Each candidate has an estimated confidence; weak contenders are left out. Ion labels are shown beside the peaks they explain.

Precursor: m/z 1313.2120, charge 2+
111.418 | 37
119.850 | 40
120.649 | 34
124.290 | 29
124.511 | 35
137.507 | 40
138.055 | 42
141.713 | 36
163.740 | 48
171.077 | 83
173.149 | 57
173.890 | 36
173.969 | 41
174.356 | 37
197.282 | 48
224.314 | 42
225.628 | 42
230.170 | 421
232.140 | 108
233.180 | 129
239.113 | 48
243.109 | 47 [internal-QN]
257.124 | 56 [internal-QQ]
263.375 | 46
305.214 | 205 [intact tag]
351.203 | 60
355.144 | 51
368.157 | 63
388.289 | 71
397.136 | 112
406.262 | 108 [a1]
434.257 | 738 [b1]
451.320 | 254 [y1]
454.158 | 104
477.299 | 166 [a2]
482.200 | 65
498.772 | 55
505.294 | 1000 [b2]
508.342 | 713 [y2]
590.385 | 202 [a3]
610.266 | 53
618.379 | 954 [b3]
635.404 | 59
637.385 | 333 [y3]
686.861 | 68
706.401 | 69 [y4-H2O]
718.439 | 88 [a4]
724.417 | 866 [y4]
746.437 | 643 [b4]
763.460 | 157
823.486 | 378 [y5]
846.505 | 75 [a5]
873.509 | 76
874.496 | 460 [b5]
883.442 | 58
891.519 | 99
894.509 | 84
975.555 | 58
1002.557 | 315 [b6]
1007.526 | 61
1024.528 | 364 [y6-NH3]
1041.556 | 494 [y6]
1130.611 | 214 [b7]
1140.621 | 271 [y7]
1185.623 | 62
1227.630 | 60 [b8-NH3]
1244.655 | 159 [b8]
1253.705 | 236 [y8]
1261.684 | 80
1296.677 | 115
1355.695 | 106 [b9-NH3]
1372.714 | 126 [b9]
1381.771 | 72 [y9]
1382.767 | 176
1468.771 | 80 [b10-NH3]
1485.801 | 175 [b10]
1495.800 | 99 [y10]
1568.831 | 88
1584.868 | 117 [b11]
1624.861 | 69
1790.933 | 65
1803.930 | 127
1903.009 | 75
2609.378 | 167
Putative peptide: (tmtpro)-EAIQQQQNQLVW(diox)VSEGK(tmtpro) (prob. 90%)
Mods: a TMTpro tag on the N-terminus, dioxidation on W12 and a TMTpro tag on K17
Formula: C102[13C]14H187N27[15N]4O37
Calculated monoisotopic mass: 2624.4055 Da
Error: +1.5 ppm
Intensity explained: 73%
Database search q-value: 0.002
From protein: Tight junction protein 1 (Tjp1, P39447)
Location: 788-804
Species: Mus musculus
Order taken from the database: none

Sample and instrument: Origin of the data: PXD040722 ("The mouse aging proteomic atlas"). Organism: Mus musculus. Conditions of this sample: strain: C57BL/6J; genotype: wild type; mixed in run: ages 6, 15, 24 and 30 months. Proteolytic enzyme: trypsin. Instrument = Orbitrap Fusion Lumos.